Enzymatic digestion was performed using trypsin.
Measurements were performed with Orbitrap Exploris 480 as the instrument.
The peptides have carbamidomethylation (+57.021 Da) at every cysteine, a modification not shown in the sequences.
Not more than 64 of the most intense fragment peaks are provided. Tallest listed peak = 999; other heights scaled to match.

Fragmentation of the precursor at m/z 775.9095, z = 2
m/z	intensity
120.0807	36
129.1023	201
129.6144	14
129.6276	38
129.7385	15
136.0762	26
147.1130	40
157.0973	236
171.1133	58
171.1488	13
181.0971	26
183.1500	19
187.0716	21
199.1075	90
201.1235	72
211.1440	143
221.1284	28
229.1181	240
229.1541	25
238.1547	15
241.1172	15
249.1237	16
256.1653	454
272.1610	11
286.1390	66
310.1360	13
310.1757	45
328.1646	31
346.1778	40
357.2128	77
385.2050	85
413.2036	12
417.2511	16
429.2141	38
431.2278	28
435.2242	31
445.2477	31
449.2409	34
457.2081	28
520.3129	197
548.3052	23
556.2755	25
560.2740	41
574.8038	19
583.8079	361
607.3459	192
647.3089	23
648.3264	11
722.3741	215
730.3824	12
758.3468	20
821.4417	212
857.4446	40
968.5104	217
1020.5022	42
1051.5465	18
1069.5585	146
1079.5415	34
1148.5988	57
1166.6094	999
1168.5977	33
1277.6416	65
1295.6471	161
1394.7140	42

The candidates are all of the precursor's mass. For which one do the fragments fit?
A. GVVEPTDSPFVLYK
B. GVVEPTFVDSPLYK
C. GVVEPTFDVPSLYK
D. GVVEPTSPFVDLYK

Select B (GVVEPTFVDSPLYK). The number of matched b and y ions is 12 for A, 17 for B, 15 for C and 12 for D.

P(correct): 99%
Explained peaks: imm(F) (120.08), a2+ (129.10), imm(Y) (136.08), y1+ (147.11), b2+ (157.10), internal PT-CO (171.11), internal PT-H2O (181.10), internal PL-CO (183.15), internal PT (199.11), internal VE-CO (201.12), internal PL (211.14), internal TF-CO (221.13), internal VE (229.12), b3-H2O+ (238.15), internal TF (249.12), b3+ (256.17), y2+ (310.18), internal PTF-H2O (328.16), internal PTF (346.18), a4+ (357.21), b4+ (385.21), internal DSPL (413.20), internal PTFV (445.25), y4+ (520.31), internal PTFVD (560.27), y10-H2O++ (574.80), y10++ (583.81), y5+ (607.35), y11++ (648.33), y6+ (722.37), b7+ (730.38), y7+ (821.44), y8+ (968.51), y9-H2O+ (1051.55), y9+ (1069.56), y10-H2O+ (1148.60), y10+ (1166.61), y11-H2O+ (1277.64), y11+ (1295.65), y12+ (1394.71)